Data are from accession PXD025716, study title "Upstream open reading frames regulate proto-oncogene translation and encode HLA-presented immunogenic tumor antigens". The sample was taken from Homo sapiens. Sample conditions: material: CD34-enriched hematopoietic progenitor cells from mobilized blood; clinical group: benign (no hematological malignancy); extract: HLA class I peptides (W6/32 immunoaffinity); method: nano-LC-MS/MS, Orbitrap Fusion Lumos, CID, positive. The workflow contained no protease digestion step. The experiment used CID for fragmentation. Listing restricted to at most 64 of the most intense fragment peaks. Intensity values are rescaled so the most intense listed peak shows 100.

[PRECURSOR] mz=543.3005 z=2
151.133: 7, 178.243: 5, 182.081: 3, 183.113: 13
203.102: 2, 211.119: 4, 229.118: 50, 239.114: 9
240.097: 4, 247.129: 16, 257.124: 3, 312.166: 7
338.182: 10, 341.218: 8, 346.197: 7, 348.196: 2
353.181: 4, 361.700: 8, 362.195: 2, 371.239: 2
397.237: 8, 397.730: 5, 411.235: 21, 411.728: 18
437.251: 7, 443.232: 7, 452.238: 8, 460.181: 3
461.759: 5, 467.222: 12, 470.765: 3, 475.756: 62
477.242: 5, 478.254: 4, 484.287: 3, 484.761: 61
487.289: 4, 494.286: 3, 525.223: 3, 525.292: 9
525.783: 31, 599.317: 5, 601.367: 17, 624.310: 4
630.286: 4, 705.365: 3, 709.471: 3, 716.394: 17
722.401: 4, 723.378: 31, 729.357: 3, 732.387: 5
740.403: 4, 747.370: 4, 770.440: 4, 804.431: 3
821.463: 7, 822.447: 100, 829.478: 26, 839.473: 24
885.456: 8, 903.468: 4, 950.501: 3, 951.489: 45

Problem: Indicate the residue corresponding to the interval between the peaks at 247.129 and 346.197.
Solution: The difference is 99.068, which corresponds to valine (V), residue mass 99.068.

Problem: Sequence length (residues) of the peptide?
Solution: Peptide length = 9 residues.

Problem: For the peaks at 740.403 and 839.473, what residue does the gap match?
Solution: The residue matching the gap of 99.070 is valine (V), residue mass 99.068.

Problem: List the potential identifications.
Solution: QQIDRVVEV (near certain)

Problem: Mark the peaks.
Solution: 229.118 = y2-H2O, 239.114 = b2-H2O, 240.097 = b2-NH3, 247.129 = y2, 257.124 = b2, 312.166 = b5-H2O++, 346.197 = y3, 353.181 = b3-NH3, 361.700 = b6-H2O++, 362.195 = b6-NH3++, 411.235 = b7-H2O++, 411.728 = b7-NH3++, 467.222 = b4-H2O, 475.756 = b8-H2O++, 484.287 = int. IDRV, 484.761 = b8++, 601.367 = y5, 624.310 = b5-NH3, 716.394 = y6, 723.378 = b6-NH3, 740.403 = b6, 821.463 = b7-H2O, 822.447 = b7-NH3, 829.478 = y7, 839.473 = b7, 950.501 = b8-H2O, 951.489 = b8-NH3

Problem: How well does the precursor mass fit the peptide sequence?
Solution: The calculated m/z is 543.3011, so the error is -1.1 ppm.

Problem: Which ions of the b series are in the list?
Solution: b2, b6, b7 and b8.

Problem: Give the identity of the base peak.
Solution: The signal at m/z 822.447 is annotated b7-NH3: the first 7 residues (QQIDRVV), charge 1+ after loss of ammonia.

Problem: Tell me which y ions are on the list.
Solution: y2, y3, y5, y6 and y7.